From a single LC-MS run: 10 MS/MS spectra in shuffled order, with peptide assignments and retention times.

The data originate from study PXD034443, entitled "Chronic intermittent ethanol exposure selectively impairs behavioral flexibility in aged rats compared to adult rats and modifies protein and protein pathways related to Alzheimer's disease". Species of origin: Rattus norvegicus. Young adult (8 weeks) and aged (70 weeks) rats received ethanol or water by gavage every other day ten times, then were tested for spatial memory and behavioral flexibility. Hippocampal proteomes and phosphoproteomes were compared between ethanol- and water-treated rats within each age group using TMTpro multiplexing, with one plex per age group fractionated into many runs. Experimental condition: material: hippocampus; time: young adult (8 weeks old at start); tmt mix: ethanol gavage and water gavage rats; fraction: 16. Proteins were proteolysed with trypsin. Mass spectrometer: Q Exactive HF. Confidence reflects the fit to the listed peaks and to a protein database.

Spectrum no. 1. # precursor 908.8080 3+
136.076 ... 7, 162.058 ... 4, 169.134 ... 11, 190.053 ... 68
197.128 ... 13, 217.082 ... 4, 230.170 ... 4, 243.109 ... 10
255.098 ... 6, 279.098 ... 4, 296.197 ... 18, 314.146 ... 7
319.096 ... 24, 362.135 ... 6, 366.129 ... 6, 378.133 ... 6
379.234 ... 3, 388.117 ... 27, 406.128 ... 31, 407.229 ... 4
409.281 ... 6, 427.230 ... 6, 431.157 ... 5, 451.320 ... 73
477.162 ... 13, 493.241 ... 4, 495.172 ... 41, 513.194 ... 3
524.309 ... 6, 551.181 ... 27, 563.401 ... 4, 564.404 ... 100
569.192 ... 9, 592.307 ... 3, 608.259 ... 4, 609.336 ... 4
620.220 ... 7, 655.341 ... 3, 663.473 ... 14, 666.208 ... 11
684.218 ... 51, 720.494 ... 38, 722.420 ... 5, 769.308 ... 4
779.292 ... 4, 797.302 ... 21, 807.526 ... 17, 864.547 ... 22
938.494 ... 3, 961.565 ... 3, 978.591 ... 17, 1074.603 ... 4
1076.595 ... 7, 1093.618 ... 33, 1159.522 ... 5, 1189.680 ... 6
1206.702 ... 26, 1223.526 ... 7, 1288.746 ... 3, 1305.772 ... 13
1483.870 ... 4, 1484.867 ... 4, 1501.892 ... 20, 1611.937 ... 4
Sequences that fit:
- (+42.01)-M(+15.99)ESYDIIANQPVVIDNGSGVIK(+304.21) (99%)
Peaks accounted for: immonium Y = 136.076, a1 = 162.058, internal-PV-28 = 169.134, b1 = 190.053, internal-PV = 197.128, internal-ES = 217.082, internal-NQ = 243.109, b2-64 = 255.098, internal-YD = 279.098, internal-PVV = 296.197, internal-ANQ = 314.146, b2 = 319.096, internal-SYD = 366.129, a3 = 378.133, b3-18 = 388.117, b3 = 406.128, internal-PVVI = 409.281, internal-IANQ = 427.230, y1 = 451.320, internal-ESYD = 495.172, internal-PVVID = 524.309, b4-18 = 551.181, y2 = 564.404, b4 = 569.192, b5-64 = 620.220, y3 = 663.473, b5-18 = 666.208, b5 = 684.218, y4 = 720.494, a6 = 769.308, b6-18 = 779.292, b6 = 797.302, y5 = 807.526, y6 = 864.547, y7-17 = 961.565, y7 = 978.591, y8-17 = 1076.595, y8 = 1093.618, b10-64 = 1159.522, y9-17 = 1189.680, y9 = 1206.702, b10 = 1223.526, y10-17 = 1288.746, y10 = 1305.772, y12-18 = 1483.870, y12-17 = 1484.867, y12 = 1501.892, y13-18 = 1611.937
tR = 95.4 min

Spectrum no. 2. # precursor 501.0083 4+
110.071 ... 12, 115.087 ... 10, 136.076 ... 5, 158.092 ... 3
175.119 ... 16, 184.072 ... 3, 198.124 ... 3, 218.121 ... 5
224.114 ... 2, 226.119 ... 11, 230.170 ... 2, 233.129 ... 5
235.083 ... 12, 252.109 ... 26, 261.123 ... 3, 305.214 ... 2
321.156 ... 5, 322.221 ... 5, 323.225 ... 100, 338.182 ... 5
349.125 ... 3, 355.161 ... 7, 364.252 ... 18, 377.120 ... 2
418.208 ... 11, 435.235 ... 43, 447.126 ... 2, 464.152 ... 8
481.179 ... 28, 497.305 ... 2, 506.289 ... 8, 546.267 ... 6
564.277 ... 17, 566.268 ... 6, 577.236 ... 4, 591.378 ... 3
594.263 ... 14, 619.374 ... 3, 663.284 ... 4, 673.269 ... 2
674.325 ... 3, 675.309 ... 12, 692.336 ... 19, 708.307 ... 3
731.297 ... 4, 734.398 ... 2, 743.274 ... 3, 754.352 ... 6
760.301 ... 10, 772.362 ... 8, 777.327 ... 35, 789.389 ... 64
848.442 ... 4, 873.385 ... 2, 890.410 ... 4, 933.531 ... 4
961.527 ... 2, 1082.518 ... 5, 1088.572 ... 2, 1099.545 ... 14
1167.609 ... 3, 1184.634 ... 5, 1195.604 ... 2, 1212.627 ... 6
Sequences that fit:
- (+304.21)-NHNDLNSLPQEPYR (99%)
Peaks accounted for: immonium H = 110.071, immonium Y = 136.076, y1-17 = 158.092, y1 = 175.119, internal-PQ-28 = 198.124, y3^2 = 218.121, internal-HN-28 = 224.114, internal-PQ = 226.119, internal-PY-28 = 233.129, internal-HN = 252.109, internal-PY = 261.123, whole tag = 305.214, y2-17 = 321.156, y2 = 338.182, internal-PQE = 355.161, y3-17 = 418.208, y3 = 435.235, y4-18 = 546.267, y4 = 564.277, y5-18 = 674.325, y5-17 = 675.309, y5 = 692.336, y6-17 = 772.362, y6 = 789.389, b7-17 = 1082.518, b7 = 1099.545, a8 = 1184.634, b8-17 = 1195.604, b8 = 1212.627
tR = 33.2 min

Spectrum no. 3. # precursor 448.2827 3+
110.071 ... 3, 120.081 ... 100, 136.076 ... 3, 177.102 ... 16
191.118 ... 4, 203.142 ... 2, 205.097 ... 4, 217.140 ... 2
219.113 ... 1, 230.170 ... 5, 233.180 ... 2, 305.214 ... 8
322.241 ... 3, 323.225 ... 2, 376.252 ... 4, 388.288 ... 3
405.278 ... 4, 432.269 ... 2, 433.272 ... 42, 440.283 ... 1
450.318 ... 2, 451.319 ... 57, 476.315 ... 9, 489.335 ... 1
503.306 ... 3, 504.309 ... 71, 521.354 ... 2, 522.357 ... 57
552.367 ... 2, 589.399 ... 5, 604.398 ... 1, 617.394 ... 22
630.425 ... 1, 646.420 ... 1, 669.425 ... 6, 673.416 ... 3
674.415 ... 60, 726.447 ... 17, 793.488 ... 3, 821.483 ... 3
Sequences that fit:
- (+304.21)-QALGFAK(+304.21) (99%)
Peaks accounted for: immonium F = 120.081, internal-GF-28 = 177.102, internal-FA-28 = 191.118, internal-GF = 205.097, internal-FA = 219.113, whole tag = 305.214, a1 = 405.278, b1 = 433.272, y1 = 451.319, a2 = 476.315, b2 = 504.309, y2 = 522.357, a3 = 589.399, b3 = 617.394, a4 = 646.420, y3 = 669.425, b4 = 674.415, y4 = 726.447, a5 = 793.488, b5 = 821.483
tR = 56.0 min

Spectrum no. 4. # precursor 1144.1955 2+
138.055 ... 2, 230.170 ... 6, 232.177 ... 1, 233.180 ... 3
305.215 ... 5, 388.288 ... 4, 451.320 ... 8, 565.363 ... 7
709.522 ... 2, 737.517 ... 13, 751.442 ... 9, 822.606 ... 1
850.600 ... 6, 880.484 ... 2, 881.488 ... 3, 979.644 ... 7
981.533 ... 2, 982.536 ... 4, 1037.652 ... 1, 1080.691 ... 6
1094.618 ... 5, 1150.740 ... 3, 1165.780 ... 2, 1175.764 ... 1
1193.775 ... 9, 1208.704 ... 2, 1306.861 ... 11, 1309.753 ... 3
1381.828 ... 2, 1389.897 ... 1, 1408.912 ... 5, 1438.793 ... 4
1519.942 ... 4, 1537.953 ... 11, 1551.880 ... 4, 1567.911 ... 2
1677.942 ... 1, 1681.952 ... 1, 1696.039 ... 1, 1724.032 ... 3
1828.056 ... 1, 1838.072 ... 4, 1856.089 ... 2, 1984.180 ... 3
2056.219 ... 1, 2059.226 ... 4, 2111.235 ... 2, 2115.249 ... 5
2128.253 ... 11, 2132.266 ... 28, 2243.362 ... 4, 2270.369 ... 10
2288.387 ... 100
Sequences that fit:
- (+304.21)-K(+304.21)IETLLTEWNK(+304.21) (99%)
Peaks accounted for: whole tag = 305.215, y1 = 451.320, y2 = 565.363, a1 = 709.522, b1 = 737.517, y3 = 751.442, a2 = 822.606, b2 = 850.600, y4 = 880.484, b3 = 979.644, y5 = 981.533, b4 = 1080.691, y6 = 1094.618, a5 = 1165.780, b5-18 = 1175.764, b5 = 1193.775, b6 = 1306.861, b7-18 = 1389.897
tR = 81.9 min

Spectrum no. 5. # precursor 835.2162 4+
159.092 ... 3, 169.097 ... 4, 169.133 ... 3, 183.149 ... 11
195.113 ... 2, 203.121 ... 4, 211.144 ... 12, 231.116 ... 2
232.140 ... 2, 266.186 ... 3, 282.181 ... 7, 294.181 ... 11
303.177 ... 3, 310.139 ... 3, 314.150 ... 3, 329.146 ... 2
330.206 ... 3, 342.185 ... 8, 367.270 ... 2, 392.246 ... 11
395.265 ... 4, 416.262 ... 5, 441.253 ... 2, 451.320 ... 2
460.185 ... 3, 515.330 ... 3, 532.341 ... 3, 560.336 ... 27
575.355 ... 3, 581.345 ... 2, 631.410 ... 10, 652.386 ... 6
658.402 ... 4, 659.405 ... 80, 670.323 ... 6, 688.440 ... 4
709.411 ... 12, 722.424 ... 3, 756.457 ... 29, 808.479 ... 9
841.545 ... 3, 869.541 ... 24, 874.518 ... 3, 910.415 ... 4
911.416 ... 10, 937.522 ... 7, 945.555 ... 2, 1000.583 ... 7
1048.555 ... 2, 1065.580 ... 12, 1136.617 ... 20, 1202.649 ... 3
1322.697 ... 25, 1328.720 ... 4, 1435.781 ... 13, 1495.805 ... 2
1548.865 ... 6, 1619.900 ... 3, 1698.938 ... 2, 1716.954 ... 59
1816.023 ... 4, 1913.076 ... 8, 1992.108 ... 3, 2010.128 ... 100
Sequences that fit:
- (+304.21)-SPAVPIMVNDPPVPALLWAQEVGHVLAGR (99%)
Peaks accounted for: immonium W = 159.092, internal-PA = 169.097, internal-PI-28 = 183.149, internal-PP = 195.113, internal-MV-28 = 203.121, internal-PI = 211.144, internal-MV = 231.116, y2 = 232.140, internal-PAL = 282.181, internal-PPV = 294.181, y3 = 303.177, internal-DPP = 310.139, internal-VND = 329.146, internal-PIM = 342.185, b1 = 392.246, internal-PALL = 395.265, y4 = 416.262, internal-VPIM = 441.253, internal-MVND = 460.185, y5 = 515.330, a3 = 532.341, b3 = 560.336, internal-PPVPAL = 575.355, internal-PALLW = 581.345, a4 = 631.410, y6 = 652.386, b4 = 659.405, internal-PIMVND = 670.323, y7 = 709.411, b5 = 756.457, y8 = 808.479, a6 = 841.545, b6 = 869.541, y9 = 937.522, b7 = 1000.583, y10-17 = 1048.555, y10 = 1065.580, y11 = 1136.617, y12 = 1322.697, b10 = 1328.720, y13 = 1435.781, y14 = 1548.865, y15 = 1619.900, y16-18 = 1698.938, y16 = 1716.954, y17 = 1816.023, y18 = 1913.076, y19-18 = 1992.108, y19 = 2010.128
tR = 105.5 min

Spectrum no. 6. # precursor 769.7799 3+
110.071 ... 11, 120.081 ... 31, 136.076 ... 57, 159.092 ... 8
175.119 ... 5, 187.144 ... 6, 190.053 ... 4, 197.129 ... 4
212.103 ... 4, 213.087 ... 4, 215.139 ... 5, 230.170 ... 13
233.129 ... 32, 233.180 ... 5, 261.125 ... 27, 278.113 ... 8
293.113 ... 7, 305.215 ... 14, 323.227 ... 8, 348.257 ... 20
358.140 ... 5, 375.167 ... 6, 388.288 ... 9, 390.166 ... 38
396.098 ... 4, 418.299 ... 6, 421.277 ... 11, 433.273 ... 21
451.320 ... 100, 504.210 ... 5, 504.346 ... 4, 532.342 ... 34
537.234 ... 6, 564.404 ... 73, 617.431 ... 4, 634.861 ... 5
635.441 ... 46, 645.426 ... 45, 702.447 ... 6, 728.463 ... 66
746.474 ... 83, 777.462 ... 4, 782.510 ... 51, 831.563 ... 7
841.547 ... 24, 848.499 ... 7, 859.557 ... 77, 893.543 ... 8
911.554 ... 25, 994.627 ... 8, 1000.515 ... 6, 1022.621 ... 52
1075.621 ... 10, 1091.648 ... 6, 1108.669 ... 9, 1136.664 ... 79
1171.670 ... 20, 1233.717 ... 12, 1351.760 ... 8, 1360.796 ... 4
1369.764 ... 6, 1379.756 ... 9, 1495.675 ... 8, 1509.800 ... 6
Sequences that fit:
- (+304.21)-QVLTLYNPYEFALK(+304.21) (99%)
Peaks accounted for: immonium F = 120.081, immonium Y = 136.076, internal-LT-28 = 187.144, internal-LT-18 = 197.129, internal-NP = 212.103, internal-LT = 215.139, internal-PY-28 = 233.129, internal-PY = 261.125, internal-YN = 278.113, internal-YE = 293.113, whole tag = 305.215, internal-YNP = 375.167, internal-PYE = 390.166, b1 = 433.273, y1 = 451.320, internal-NPYE = 504.210, a2 = 504.346, b2 = 532.342, internal-PYEF = 537.234, y2 = 564.404, a3 = 617.431, y3 = 635.441, b3 = 645.426, b4-18 = 728.463, b4 = 746.474, y4 = 782.510, a5 = 831.563, b5-18 = 841.547, b5 = 859.557, y5-18 = 893.543, y5 = 911.554, a6 = 994.627, b6 = 1022.621, a7 = 1108.669, b7 = 1136.664, y7 = 1171.670, b8 = 1233.717, b9-17 = 1379.756
tR = 95.4 min

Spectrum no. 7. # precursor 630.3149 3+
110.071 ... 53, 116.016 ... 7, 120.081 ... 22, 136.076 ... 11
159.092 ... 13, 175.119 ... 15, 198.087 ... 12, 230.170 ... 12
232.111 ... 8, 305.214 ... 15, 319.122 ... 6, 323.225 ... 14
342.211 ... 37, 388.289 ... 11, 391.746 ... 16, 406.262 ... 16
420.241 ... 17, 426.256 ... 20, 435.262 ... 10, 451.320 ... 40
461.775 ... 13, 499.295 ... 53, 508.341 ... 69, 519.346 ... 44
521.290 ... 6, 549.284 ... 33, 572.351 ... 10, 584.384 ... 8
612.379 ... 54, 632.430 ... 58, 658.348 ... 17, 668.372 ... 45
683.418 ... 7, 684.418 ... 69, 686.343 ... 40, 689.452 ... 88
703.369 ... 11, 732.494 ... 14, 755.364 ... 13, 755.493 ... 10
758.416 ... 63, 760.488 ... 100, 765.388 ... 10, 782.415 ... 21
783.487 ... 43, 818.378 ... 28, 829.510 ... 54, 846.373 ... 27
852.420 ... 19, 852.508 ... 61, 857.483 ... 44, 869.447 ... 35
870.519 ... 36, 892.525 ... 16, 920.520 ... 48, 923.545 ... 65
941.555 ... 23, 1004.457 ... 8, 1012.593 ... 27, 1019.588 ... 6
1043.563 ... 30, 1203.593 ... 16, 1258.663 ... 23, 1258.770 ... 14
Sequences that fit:
- (+304.21)-DEHC(+57.02)WVGELNGLR (99%)
Peaks accounted for: immonium H = 110.071, immonium W = 159.092, y1 = 175.119, whole tag = 305.214, b1 = 420.241, a2 = 521.290, b2 = 549.284, y5 = 572.351, a3 = 658.348, b3 = 686.343, y7 = 758.416, a4 = 818.378, b4 = 846.373, y8 = 857.483, y9 = 1043.563, y10 = 1203.593
tR = 59.5 min

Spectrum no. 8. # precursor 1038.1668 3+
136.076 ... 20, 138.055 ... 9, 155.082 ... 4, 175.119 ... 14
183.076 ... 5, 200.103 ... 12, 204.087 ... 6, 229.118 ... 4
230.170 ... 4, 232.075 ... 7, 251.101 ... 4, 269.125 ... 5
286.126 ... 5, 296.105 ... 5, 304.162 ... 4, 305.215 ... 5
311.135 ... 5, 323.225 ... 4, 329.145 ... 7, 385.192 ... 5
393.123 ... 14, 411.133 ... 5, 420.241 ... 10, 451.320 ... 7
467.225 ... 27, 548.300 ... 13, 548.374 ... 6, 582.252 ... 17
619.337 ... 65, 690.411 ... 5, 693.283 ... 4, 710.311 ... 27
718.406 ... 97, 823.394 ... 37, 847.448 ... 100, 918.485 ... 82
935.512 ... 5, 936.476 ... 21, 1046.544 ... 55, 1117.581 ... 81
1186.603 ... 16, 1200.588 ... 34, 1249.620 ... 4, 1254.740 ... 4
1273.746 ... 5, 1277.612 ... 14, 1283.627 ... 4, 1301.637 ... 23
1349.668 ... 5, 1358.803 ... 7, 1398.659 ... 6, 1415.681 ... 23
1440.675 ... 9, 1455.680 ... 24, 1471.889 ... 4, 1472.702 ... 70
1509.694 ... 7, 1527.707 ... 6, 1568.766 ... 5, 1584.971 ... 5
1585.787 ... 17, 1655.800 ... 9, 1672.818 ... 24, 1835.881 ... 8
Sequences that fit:
- (+304.21)-DQAVEAQAC(+57.02)YSLGNTYTLLQDYER (99%)
Peaks accounted for: immonium Y = 136.076, y1 = 175.119, internal-QA = 200.103, internal-VE = 229.118, internal-AC(+57.02) = 232.075, internal-YS = 251.101, y2 = 304.162, whole tag = 305.215, internal-EAQ-18 = 311.135, internal-EAQ = 329.145, internal-C(+57.02)YS-18 = 393.123, internal-C(+57.02)YS = 411.133, b1 = 420.241, y3 = 467.225, b2 = 548.300, y4 = 582.252, b3 = 619.337, a4 = 690.411, y5-17 = 693.283, y5 = 710.311, b4 = 718.406, y6 = 823.394, b5 = 847.448, b6 = 918.485, y7 = 936.476, b7 = 1046.544, b8 = 1117.581, y9 = 1200.588, a9 = 1249.620, b9 = 1277.612, y10-18 = 1283.627, y10 = 1301.637, y11-17 = 1398.659, y11 = 1415.681, b10 = 1440.675, y12-17 = 1455.680, y12 = 1472.702, b11-18 = 1509.694, b11 = 1527.707, y13-17 = 1568.766, y13 = 1585.787, y14-17 = 1655.800, y14 = 1672.818, y15 = 1835.881
tR = 89.4 min

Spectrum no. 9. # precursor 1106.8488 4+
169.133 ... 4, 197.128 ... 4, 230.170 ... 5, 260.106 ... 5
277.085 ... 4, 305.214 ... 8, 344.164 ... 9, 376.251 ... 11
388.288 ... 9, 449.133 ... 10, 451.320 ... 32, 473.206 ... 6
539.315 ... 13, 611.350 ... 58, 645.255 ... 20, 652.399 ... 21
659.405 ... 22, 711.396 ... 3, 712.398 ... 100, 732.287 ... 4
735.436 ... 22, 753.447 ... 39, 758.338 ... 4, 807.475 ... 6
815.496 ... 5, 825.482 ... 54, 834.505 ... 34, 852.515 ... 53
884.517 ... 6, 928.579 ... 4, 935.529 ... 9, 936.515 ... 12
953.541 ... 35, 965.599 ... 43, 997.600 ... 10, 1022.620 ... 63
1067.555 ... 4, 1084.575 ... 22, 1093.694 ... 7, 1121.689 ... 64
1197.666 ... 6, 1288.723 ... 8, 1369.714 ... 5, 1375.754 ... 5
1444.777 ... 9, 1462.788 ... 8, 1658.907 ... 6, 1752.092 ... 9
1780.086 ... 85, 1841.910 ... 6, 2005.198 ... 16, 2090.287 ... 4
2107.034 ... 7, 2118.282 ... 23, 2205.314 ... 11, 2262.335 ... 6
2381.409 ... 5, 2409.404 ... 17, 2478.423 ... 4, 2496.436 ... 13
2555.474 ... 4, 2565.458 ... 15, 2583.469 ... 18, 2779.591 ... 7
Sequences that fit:
- (+304.21)-AYLTVLGVPEK(+304.21)PQISGFSSPVM(+15.99)EGDLMQLTC(+57.02)K(+304.21) (99%)
Peaks accounted for: internal-VP-28 = 169.133, internal-VP = 197.128, internal-MQ = 260.106, internal-M(+15.99)E = 277.085, whole tag = 305.214, internal-PVM(+15.99) = 344.164, b1 = 376.251, internal-M(+15.99)EGD = 449.133, y1 = 451.320, internal-PVM(+15.99)E = 473.206, b2 = 539.315, y2 = 611.350, internal-PVM(+15.99)EGD = 645.255, b3 = 652.399, internal-PEK(+304.21) = 659.405, y3 = 712.398, b4-18 = 735.436, b4 = 753.447, y4-18 = 807.475, y4 = 825.482, b5-18 = 834.505, b5 = 852.515, internal-PEK(+304.21)PQ = 884.517, y5-18 = 935.529, y5-17 = 936.515, y5 = 953.541, b6 = 965.599, internal-PEK(+304.21)PQI = 997.600, b7 = 1022.620, y6-17 = 1067.555, y6 = 1084.575, a8 = 1093.694, b8 = 1121.689, y7 = 1197.666, y9 = 1369.714, a11 = 1752.092, b11 = 1780.086, y13 = 1841.910, b13 = 2005.198, a14 = 2090.287, b14 = 2118.282, b15 = 2205.314, b16 = 2262.335, a17 = 2381.409, b17 = 2409.404, b18-18 = 2478.423, b18 = 2496.436, a19 = 2555.474, b19-18 = 2565.458, b19 = 2583.469, b21 = 2779.591
tR = 96.3 min

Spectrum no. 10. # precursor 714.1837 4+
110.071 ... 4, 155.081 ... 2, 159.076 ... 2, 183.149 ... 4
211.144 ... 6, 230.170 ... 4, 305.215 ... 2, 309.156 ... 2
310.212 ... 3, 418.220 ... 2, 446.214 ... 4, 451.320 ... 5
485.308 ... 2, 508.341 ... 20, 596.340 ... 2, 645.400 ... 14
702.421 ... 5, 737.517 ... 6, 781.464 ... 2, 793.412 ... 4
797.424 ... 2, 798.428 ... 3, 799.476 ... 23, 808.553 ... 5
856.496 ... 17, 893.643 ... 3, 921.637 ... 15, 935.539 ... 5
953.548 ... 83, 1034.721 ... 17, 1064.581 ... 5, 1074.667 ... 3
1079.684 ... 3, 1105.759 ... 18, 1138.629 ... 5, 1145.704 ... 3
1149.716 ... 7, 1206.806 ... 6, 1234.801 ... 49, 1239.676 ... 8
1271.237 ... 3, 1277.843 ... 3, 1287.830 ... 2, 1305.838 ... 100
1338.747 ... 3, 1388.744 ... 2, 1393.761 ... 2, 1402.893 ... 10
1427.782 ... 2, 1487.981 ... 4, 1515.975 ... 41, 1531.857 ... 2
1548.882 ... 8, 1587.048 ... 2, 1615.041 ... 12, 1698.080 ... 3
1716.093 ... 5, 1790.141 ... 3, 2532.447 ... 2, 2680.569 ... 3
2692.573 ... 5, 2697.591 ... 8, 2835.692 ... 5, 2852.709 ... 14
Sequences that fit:
- (+304.21)-K(+304.21)AILAEAPLVTGQPGPGHGK(+304.21) (99%)
Peaks accounted for: immonium H = 110.071, internal-PG = 155.081, internal-TG = 159.076, internal-PL-28 = 183.149, internal-PL = 211.144, whole tag = 305.215, internal-PGPG = 309.156, internal-PLV = 310.212, internal-PGPGH = 446.214, y1 = 451.320, y2 = 508.341, internal-PLVTGQ = 596.340, y3 = 645.400, y4 = 702.421, b1 = 737.517, y5 = 799.476, b2 = 808.553, y6 = 856.496, a3 = 893.643, b3 = 921.637, y7 = 953.548, b4 = 1034.721, y8-17 = 1064.581, b5 = 1105.759, y9 = 1138.629, a6 = 1206.806, b6 = 1234.801, y10 = 1239.676, a7 = 1277.843, b7-18 = 1287.830, b7 = 1305.838, y11 = 1338.747, b8 = 1402.893, a9 = 1487.981, b9 = 1515.975, y13-17 = 1531.857, y13 = 1548.882, a10 = 1587.048, b10 = 1615.041, b11-18 = 1698.080, b11 = 1716.093
tR = 60.0 min